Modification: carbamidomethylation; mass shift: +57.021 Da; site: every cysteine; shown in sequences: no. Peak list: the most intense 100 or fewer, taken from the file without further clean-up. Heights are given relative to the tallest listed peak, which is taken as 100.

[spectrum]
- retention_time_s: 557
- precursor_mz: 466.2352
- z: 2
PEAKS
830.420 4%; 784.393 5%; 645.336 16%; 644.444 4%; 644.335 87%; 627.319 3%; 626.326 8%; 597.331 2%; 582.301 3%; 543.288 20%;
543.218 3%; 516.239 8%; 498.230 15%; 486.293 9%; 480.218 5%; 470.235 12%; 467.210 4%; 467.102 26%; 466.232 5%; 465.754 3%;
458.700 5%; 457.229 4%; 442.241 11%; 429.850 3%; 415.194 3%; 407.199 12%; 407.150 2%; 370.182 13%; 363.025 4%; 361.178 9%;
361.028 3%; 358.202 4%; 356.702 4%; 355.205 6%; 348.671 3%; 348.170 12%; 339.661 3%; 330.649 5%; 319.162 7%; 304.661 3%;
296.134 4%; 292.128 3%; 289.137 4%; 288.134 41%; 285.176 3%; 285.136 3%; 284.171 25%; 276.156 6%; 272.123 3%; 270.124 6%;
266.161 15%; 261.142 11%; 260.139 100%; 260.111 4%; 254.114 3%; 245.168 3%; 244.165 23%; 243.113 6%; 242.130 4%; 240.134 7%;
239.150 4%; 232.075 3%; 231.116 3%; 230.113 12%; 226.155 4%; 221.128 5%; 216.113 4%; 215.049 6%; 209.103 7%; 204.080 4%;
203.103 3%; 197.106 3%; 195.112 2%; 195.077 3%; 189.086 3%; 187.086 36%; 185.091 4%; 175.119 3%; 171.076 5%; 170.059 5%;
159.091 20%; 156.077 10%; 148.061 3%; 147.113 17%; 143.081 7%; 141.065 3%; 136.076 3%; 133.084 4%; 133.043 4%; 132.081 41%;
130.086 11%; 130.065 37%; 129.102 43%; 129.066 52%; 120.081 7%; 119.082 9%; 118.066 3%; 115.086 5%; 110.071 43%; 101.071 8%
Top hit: TWTTSAHK
Conf.: high
Mods: none
Molecular formula: C41H62N12O13
Monoisotopic mass: 930.4559 Da
Explained intensity: 50%
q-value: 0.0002
Species: Salmo salar
Measured neutral mass: 930.456 Da
Order not shown by the fragments: none
Peak labels:
* 110.07 = imm. H
* 129.10 = y1-H2O
* 130.09 = y1-NH3
* 147.11 = y1
* 159.09 = imm. W
* 171.08 = internal TS-H2O
* 185.09 = internal TT-H2O
* 189.09 = internal TS
* 203.10 = internal TT
* 209.10 = internal AH
* 260.14 = a2
* 261.14 = a2 M+1
* 266.16 = y2-H2O
* 270.12 = b2-H2O
* 284.17 = y2
* 285.18 = y2 M+1
* 288.13 = b2
* 289.14 = b2 M+1
* 296.13 = internal SAH
* 355.21 = y3
* 407.20 = y7-NH3^2+
* 442.24 = y4
* 457.23 = parent-H2O^2+
* 466.23 = parent^2+
* 543.29 = y5
* 626.33 = y6-H2O
* 644.34 = y6
* 645.34 = y6 M+1
* 830.42 = y7

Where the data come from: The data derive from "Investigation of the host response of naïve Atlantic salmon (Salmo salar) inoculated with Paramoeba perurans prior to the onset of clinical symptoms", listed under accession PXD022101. The sample comes from Salmo salar. The protein sample was treated with trypsin for digestion. Which instrument and fragmentation? Q Exactive and HCD.